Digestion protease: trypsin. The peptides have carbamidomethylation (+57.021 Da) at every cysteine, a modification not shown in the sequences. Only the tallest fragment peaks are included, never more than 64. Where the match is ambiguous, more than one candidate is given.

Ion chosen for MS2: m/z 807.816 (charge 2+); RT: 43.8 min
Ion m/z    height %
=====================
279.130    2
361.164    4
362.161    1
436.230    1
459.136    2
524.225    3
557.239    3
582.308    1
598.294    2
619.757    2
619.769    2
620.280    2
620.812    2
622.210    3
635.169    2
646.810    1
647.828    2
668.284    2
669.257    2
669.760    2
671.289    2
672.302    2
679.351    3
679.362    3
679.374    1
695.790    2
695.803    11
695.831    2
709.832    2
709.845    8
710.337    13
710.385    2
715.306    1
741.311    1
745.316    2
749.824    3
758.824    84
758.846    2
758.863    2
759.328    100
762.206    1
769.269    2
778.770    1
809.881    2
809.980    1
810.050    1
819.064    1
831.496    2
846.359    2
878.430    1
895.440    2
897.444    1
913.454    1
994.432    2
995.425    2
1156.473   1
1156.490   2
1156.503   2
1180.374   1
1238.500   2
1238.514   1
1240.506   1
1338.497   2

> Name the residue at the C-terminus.
Y (tyrosine).

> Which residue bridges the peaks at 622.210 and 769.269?
The residue matching the gap of 147.059 is phenylalanine (F), residue mass 147.068.

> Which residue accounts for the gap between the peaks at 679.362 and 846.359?
The difference is 166.997, which corresponds to serine (S) with phosphorylation, residue mass 166.998.

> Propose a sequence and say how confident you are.
#1 GS(ph)PHYFS(ph)PFRPY | almost certain

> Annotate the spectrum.
* 279.130 = y2
* 361.164 = b4-H3PO4
* 459.136 = b4
* 524.225 = b5-H3PO4
* 582.308 = y4
* 598.294 = y9-H3PO4 2+
* 619.757 = b10-H3PO4 2+
* 622.210 = b5
* 646.810 = y10-H3PO4 2+
* 668.284 = b11-H3PO4 2+
* 671.289 = b6-H3PO4
* 679.362 = y5
* 695.803 = y10 2+
* 758.824 = p-H3PO4 2+
* 759.328 = p-H3PO4 2+ isotope
* 769.269 = b6
* 846.359 = y6
* 895.440 = y7-H3PO4
* 1156.490 = y8
* 1180.374 = b9
* 1238.514 = b10-H3PO4

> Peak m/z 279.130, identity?
m/z 279.130 is assigned as y2, that is, the last 2 residues (PY), charge 1+.

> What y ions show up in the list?
y2, y4, y5, y6, y8 and y10.